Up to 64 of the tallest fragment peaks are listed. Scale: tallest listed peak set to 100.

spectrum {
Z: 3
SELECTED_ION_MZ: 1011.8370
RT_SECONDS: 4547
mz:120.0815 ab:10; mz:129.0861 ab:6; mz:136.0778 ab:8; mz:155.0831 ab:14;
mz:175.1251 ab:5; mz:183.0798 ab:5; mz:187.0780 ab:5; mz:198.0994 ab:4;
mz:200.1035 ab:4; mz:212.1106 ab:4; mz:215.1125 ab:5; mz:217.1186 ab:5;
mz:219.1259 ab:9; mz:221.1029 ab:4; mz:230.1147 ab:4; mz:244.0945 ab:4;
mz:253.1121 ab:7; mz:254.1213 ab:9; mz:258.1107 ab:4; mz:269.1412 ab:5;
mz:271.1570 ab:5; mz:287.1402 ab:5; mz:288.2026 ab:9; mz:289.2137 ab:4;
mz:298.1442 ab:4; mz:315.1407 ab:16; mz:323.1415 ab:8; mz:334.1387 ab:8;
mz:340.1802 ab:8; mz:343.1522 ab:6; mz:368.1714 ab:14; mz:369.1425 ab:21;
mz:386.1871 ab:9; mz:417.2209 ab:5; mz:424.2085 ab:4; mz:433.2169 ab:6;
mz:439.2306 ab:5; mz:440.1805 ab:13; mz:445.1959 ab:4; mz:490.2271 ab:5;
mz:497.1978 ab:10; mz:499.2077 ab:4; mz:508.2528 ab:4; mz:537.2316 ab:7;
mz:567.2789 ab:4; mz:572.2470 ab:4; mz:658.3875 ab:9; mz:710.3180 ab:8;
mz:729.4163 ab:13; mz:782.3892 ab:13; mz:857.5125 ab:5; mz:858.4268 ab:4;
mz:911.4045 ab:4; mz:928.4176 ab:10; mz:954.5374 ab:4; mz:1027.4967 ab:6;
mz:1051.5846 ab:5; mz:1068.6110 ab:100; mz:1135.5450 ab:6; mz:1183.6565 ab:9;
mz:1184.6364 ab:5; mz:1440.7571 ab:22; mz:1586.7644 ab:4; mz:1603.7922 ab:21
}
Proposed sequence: QAADAGVDAFVAGSAVYGAEDPNKAIQELR
Assignment confidence: very likely, 90%
Alternative assignments: none
Modifications: none | Elemental formula: C131H205N37O46 | Error: +1.7 ppm | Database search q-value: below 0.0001 | Protein: Ribulose-phosphate 3-epimerase (rpe, Q8NQ49) | Organism: Corynebacterium glutamicum | Order not fixed by the main ion series: Q1-A2, A3-V16, G18-E20, P22-N23, I26-E28, L29-R30
Fragment assignments:
mz,ion
120.08,immonium F
136.08,immonium Y
183.08,b2-NH3
200.10,b2
244.09,DAG internal
288.20,y2
334.14,DAF internal
369.14,b4-NH3
440.18,b5-NH3
497.20,b6-NH3
658.39,y5
710.32,b8-H2O
729.42,y6
857.51,y7
928.42,b10-H2O
954.54,y8-NH3
1027.50,b11-H2O
1051.58,y9-NH3
1068.61,y9
1183.66,y10
1440.76,y13
1586.76,y14-NH3
1603.79,y14

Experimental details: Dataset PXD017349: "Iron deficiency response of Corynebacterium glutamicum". Organism: Corynebacterium glutamicum ATCC 13032. Experimental condition: strain: ATCC 13032; genotype: wild type; material: cells; medium: glucose minimal medium; time: late exponential phase; treatment: regular iron; dose: 36 µM iron. The digesting enzyme was trypsin. MS used: TripleTOF 6600.